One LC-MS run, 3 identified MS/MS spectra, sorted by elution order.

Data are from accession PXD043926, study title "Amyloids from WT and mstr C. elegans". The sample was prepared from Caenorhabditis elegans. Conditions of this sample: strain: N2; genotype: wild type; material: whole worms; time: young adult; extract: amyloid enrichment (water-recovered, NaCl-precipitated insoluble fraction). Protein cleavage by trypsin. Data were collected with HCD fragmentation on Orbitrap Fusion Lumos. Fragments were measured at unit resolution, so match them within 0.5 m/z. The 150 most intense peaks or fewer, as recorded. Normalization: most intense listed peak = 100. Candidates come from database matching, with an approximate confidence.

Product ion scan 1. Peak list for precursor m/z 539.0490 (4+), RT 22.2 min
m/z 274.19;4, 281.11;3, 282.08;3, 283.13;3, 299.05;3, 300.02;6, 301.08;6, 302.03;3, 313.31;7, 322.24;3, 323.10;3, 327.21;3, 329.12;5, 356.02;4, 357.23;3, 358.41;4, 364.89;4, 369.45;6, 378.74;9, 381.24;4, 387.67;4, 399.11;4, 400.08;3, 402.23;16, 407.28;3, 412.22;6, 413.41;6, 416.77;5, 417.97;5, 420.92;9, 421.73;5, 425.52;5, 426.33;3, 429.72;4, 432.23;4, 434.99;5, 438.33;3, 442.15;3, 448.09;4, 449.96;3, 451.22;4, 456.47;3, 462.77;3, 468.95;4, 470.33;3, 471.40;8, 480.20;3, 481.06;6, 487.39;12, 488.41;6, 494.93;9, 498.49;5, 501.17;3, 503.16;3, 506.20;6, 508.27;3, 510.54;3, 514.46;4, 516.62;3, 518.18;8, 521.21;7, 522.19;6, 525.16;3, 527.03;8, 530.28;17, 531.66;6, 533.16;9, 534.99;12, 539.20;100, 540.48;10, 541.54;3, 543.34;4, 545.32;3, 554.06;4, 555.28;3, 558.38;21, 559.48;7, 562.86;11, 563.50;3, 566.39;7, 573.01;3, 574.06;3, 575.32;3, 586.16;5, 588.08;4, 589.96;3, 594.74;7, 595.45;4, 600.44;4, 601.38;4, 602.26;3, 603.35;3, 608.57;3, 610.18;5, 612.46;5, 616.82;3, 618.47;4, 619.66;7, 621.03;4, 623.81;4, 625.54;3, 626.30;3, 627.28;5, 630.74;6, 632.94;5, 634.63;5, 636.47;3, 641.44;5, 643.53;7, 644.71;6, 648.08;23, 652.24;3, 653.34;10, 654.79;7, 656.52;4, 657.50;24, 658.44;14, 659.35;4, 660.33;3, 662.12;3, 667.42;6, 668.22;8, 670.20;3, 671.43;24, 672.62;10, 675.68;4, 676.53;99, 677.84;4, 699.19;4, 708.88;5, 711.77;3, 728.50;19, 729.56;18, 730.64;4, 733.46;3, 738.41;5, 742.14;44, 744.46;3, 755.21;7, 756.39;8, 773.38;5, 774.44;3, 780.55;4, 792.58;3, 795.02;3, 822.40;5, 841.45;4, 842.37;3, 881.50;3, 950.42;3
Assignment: SKLAASIMGGLENTHIKPGTK
Chance of being right: 0.99
Lower-ranked matches: none close
Mods: none
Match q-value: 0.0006
Labelled peaks: 402.23 y4, 530.28 y5, 558.38 b6, 559.48 b6 isotope, 562.86 y10++, 648.08 y12++, 653.34 b7-H2O, 671.43 b7, 672.62 b7 isotope, 676.53 y13++, 742.14 y14++, 756.39 b15++, 881.50 y8

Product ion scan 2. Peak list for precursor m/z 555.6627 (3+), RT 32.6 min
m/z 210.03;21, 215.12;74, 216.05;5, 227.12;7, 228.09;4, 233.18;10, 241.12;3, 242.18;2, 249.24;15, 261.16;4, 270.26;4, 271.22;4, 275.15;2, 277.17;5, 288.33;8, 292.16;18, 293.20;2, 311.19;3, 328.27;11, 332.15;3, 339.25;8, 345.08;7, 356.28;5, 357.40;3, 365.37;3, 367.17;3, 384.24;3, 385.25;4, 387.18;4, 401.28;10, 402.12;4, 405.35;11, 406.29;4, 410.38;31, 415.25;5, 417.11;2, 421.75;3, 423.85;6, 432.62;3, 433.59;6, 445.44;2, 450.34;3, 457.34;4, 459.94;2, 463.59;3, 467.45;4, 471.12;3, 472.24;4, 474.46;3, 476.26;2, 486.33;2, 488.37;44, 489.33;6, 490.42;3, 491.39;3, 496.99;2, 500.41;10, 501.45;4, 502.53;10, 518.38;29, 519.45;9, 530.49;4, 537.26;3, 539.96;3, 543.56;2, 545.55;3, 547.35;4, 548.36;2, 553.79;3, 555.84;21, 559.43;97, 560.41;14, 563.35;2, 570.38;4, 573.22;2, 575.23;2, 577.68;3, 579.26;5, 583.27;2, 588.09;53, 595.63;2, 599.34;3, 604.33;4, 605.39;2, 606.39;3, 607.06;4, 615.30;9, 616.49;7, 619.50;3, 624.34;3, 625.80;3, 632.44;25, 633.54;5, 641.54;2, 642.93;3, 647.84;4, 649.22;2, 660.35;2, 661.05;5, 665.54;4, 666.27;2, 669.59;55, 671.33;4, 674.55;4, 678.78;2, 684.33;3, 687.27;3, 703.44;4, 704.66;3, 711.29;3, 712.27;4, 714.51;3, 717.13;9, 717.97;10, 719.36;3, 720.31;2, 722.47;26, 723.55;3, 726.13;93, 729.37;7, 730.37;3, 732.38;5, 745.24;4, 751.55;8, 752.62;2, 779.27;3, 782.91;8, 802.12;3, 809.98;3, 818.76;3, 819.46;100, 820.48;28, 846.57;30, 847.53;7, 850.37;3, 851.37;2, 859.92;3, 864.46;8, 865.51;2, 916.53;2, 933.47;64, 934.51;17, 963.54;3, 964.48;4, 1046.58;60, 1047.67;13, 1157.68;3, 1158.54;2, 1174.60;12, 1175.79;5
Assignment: TLLYKLNPYASILR
Chance of being right: 0.99
Lower-ranked matches: none close
Mods: none
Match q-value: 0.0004
Labelled peaks: 215.12 b2, 288.33 y2, 328.27 b3, 401.28 y3, 410.38 y7++, 488.37 y4, 489.33 y4 isotope, 559.43 y5, 560.41 y5 isotope, 588.09 y10++, 669.59 y11++, 717.13 y12-H2O++, 722.47 y6, 723.55 y6 isotope, 726.13 y12++, 782.91 y13++, 819.46 y7, 820.48 y7 isotope, 846.57 b7, 847.53 b7 isotope, 933.47 y8, 934.51 y8 isotope, 1046.58 y9, 1047.67 y9 isotope, 1174.60 y10, 1175.79 y10 isotope

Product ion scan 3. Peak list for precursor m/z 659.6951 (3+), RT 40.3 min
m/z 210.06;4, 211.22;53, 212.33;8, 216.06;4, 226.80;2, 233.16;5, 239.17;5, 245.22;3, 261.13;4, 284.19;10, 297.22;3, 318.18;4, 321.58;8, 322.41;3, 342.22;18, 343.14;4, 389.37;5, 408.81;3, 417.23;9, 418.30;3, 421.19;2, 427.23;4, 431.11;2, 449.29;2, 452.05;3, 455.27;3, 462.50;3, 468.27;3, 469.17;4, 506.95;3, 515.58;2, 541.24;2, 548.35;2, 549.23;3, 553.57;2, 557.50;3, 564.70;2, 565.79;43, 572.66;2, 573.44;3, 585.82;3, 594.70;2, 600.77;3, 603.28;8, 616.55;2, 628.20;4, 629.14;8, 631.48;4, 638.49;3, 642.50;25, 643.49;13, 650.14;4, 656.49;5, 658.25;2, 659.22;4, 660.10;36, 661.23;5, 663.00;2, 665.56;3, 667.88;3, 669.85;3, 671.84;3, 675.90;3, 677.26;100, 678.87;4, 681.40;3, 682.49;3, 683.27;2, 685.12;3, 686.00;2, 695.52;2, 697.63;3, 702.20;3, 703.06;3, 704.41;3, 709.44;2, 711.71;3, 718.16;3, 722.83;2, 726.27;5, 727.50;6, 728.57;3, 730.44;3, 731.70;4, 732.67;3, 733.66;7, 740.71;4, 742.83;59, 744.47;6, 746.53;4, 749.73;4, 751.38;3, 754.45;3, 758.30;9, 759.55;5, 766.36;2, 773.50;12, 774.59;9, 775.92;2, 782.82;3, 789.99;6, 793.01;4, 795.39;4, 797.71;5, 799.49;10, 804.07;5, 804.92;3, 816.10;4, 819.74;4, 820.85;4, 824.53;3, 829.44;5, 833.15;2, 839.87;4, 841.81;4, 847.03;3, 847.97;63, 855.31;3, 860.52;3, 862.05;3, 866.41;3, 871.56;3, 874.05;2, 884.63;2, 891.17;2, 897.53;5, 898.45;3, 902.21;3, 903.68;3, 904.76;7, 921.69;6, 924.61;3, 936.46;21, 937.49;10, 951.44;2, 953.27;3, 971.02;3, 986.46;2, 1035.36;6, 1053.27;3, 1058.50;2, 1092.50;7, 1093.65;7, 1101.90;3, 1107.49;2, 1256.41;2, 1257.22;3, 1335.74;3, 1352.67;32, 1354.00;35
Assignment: AVIPLMPYGVYMPEKLR
Chance of being right: 0.99
Lower-ranked matches: none close
Mods: none
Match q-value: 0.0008
Labelled peaks: 284.19 b3, 321.58 y5++, 603.28 b11++ or y15+++, 642.50 y5, 643.49 y5 isotope, 677.26 y11++, 742.83 y12++, 773.50 y6, 936.46 y7, 937.49 y7 isotope, 1092.50 y9, 1352.67 y11